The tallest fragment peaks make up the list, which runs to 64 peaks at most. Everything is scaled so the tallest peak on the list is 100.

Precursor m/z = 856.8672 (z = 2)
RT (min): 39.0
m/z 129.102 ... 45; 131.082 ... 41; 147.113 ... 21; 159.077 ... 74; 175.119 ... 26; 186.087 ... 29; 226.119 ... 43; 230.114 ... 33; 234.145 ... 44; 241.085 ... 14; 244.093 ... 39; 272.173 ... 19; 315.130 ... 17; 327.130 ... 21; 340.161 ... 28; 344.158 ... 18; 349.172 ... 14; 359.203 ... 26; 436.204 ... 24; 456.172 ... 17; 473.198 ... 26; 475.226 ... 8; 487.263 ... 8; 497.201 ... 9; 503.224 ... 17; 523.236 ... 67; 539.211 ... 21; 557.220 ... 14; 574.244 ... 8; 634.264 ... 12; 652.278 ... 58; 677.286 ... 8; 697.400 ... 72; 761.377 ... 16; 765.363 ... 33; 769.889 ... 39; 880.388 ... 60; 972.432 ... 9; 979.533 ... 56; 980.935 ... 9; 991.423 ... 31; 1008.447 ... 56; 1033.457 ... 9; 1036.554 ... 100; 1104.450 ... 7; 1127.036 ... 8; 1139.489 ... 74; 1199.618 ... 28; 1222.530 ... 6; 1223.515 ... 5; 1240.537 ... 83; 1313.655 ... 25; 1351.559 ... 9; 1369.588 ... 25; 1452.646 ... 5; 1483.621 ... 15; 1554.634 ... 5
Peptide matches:
* SAANETMQDIESSDSK (99%)
Theoretical neutral mass: 1711.7207 Da | Intensity explained: 62% | Cleavages seen: 14 of 15 | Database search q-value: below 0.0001 | Protein match: Glutamine and serine-rich protein 1 (Qser1, A0A338P6K9) | Taxon: Mus musculus | Measured neutral mass: 1711.720 Da
Assigned peaks: 147.113: y1+, 234.145: y2+, 349.172: y3+, 436.204: y4+, 523.236: y5+, 652.278: y6+, 765.363: y7+, 880.388: y8+, 1008.447: y9+, 1139.489: y10+, 1240.537: y11+, 1369.588: y12+, 1483.621: y13+, 159.077: b2+, 230.114: b3+, 344.158: b4+, 473.198: b5+, 574.244: b6+, 129.102: y1-H2O+, 634.264: y6-H2O+, 991.423: y9-NH3+, 1222.530: y11-H2O+, 1223.515: y11-NH3+, 1351.559: y12-H2O+, 327.130: b4-NH3+, 456.172: b5-NH3+, 557.220: b6-NH3+, 131.082: a2+, 186.087: int(AN), 244.093: int(NE), 315.130: int(ANE)
Further peaks fit a co-eluting peptide: SSPQNYGPGQPLQSPR, charge 2, m/z 856.92; its peaks: 175.119: y1+, 272.173: y2+, 359.203: y3+, 487.263: y4+, 677.286: b6+, 697.400: y6+, 979.533: y9+, 1036.554: y10+, 1199.618: y11+, 1313.655: y12+

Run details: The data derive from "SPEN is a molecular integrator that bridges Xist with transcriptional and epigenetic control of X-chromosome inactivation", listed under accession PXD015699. Taxon: Mus musculus. Cleaved with trypsin. Setup: Q Exactive HF-X, HCD.